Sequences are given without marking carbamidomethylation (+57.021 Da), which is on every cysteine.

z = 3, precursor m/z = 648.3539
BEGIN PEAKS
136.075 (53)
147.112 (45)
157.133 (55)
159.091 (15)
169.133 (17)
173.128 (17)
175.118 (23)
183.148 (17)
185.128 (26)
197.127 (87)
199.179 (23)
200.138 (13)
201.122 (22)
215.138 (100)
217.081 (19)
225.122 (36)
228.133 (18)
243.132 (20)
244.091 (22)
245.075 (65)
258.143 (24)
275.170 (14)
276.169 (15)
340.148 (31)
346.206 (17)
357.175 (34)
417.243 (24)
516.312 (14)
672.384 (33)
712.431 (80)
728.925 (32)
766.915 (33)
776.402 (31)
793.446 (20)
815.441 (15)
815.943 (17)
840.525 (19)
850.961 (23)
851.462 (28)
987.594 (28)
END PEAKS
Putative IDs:
1) ELDELNELFKPVVAAQK, 0.99
Monoisotopic mass: 1942.0411 Da | Mass error: -0.7 ppm | Backbone bonds with an ion: 12 of 16 | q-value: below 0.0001 | From protein: Zinc finger CCCH domain-containing protein 15 (ZC3H15, A0A671VK79) | Position in protein: 74-90 | Taxon: Sparus aurata
Peaks accounted for: 147.112 y1, 275.170 y2, 346.206 y3, 417.243 y4, 516.312 y5, 712.431 y7, 840.525 y8, 987.594 y9, 672.384 y12²⁺, 728.925 y13²⁺, 793.446 y14²⁺, 850.961 y15²⁺, 243.132 b2, 258.143 y2-NH3, 225.122 b2-H2O, 340.148 b3-H2O, 215.138 a2, 169.133 int PV-CO, 197.127 int PV, 200.138 int LN-CO, 217.081 int DE-CO, 228.133 int LN, 244.091 int NE, 245.075 int DE, 276.169 int FK, 357.175 int ELN, 851.462 y15²⁺+i

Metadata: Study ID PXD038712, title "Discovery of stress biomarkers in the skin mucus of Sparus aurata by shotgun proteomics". In terms of species, the sample is from Sparus aurata. Sample details: material: skin mucus; treatment: hypoxia. Enzyme used for proteolysis: trypsin. Spectra from Q Exactive.